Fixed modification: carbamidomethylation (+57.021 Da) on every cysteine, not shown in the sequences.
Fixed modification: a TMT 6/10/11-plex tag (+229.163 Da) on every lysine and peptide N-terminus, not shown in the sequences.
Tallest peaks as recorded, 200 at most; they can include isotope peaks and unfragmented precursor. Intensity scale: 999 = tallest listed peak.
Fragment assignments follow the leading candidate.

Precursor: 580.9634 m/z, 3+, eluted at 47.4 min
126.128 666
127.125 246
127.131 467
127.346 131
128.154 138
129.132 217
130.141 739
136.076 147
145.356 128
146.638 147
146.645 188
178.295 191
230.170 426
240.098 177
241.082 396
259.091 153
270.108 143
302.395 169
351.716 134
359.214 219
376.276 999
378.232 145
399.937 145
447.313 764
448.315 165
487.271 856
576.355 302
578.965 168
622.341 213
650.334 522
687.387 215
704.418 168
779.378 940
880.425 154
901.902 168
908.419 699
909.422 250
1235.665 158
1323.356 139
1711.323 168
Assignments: [(376.28, "y_1"), (447.31, "y_2"), (576.36, "y_3"), (704.42, "y_4"), (359.21, "b_1"), (487.27, "b_2"), (650.33, "b_3"), (779.38, "b_4"), (908.42, "b_5"), (687.39, "y_4-NH3"), (622.34, "a_3"), (880.43, "a_5"), (241.08, "internal-EE-H2O"), (259.09, "internal-EE"), (136.08, "imm. Y"), (230.17, "intact tag"), (126.13, "reporter"), (127.13, "reporter"), (127.13, "reporter"), (129.13, "reporter"), (130.14, "reporter"), (448.32, "y_2 isotope"), (909.42, "b_5 isotope")]
Likeliest peptide: EQYEEEQEAK [0.99]
Modified residues: only the fixed ones
Elemental formula: C69[13C]8H119N15[15N]2O28
Precursor mass error: +3.7 ppm
Explained intensity: 79%
Cleavages seen: 9 of 9

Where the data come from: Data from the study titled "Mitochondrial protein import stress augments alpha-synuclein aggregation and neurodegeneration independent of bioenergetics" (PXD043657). The sample was sourced from Mus musculus. Recorded for this sample: material: spinal cord, Triton X-100 insoluble fraction; extract: 0.5% Triton X-100 insoluble fraction. Protease: trypsin. The experiment used Orbitrap Fusion Lumos as its mass spectrometer.